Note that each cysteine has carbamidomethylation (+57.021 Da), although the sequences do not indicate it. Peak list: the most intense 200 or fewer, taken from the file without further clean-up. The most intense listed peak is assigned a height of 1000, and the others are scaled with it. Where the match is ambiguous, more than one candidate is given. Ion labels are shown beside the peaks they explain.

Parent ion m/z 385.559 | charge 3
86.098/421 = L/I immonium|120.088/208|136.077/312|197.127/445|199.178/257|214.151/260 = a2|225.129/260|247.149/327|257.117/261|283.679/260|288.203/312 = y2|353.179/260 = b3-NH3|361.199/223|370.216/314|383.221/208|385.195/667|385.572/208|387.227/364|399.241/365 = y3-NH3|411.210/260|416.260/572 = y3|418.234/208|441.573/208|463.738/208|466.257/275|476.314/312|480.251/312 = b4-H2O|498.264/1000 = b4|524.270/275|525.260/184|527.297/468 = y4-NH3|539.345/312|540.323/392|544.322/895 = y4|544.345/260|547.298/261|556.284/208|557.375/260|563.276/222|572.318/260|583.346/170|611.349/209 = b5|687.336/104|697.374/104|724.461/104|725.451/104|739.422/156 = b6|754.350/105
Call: QLQQLQQLR [90%]
PTMs: none; Calculated mass: 1153.6568 Da; Intensity explained: 36%; Bond coverage: 4 of 8; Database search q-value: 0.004; Observed mass: 1153.655 Da; Order taken from the database: Q1-Q4, L8-R9

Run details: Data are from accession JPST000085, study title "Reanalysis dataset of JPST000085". The sample under study is from Homo sapiens. Deep single-shot proteome profiling of a human induced pluripotent stem cell line using a two-meter monolithic silica C18 capillary column without prefractionation. There are no experimental groups; runs appear to be repeated analyses of three samples. Proteolysis was carried out with trypsin. MS used: TripleTOF 5600.